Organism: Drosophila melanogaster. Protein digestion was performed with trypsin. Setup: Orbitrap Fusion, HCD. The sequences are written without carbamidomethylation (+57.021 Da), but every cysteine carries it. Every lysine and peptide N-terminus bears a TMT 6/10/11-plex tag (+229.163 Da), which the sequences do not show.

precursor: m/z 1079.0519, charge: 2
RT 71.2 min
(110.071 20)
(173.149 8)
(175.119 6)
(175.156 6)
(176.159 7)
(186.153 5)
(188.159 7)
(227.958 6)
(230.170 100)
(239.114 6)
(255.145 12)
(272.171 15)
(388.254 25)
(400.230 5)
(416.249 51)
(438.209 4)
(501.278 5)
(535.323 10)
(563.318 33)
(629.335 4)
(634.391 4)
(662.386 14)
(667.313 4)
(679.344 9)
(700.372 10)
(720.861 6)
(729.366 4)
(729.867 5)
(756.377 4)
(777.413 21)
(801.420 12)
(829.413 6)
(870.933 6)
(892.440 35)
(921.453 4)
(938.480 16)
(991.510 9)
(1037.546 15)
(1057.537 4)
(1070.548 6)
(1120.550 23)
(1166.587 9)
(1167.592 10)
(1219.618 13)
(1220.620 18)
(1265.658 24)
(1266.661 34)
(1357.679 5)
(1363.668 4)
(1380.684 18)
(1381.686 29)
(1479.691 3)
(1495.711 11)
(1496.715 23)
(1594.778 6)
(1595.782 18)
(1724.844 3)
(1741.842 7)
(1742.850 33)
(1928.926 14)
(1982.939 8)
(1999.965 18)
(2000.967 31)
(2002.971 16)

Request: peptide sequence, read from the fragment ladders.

The precursor at m/z 1079.0519 with charge 2+ has a neutral mass of 2156.089 Da.

y ions, from the C-terminus, starting at water plus a proton (19.018):
y1 175.119: +156.101 = R
y2 272.171: +97.052 = P
y3 400.230: +128.059 = Q
y4 501.278: +101.048 = T
y5 629.335: +128.057 = Q
y6 700.372: +71.037 = A
y7 801.420: +101.048 = T
y8 938.480: +137.060 = H
y9 1037.546: +99.066 = V
y10 1166.587: +129.041 = E
y11 1265.658: +99.071 = V
y12 1380.684: +115.026 = D
y13 1495.711: +115.027 = D
y14 1594.778: +99.067 = V
y15 1741.842: +147.064 = F
Mass difference, last y ion to MH+: 415.25 = W with the terminal +229.16

With a proton (1.007) as the starting point, the b ladder from the N-terminus reads:
b1 416.249: +415.242 = W with the terminal +229.16
b2 563.318: +147.069 = F
b3 662.386: +99.068 = V
b4 777.413: +115.027 = D
b5 892.440: +115.027 = D
b6 991.510: +99.070 = V
b7 1120.550: +129.040 = E
b8 1219.618: +99.068 = V

Match: WFVDDVEVHTAQTQPR, calculated mass 2156.085 Da.

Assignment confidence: 99%
Labelled peaks: 110.071 = immonium H | 175.119 = y1+ | 230.170 = cleaved tag | 239.114 = int. HT | 255.145 = y2-NH3+ | 272.171 = y2+ | 388.254 = a1+ | 400.230 = y3+ | 416.249 = b1+ | 438.209 = int. HTAQ | 501.278 = y4+ | 535.323 = a2+ | 563.318 = b2+ | 629.335 = y5+ | 634.391 = a3+ | 662.386 = b3+ | 700.372 = y6+ | 729.366 = b10++ | 729.867 = b10++ 13C | 777.413 = b4+ | 801.420 = y7+ | 892.440 = b5+ | 921.453 = y8-NH3+ | 938.480 = y8+ | 991.510 = b6+ | 1037.546 = y9+ | 1120.550 = b7+ | 1166.587 = y10+ | 1167.592 = y10+ 13C | 1219.618 = b8+ | 1220.620 = b8+ 13C | 1265.658 = y11+ | 1266.661 = y11+ 13C | 1363.668 = y12-NH3+ | 1380.684 = y12+ | 1381.686 = y12+ 13C | 1495.711 = y13+ | 1594.778 = y14+ | 1741.842 = y15+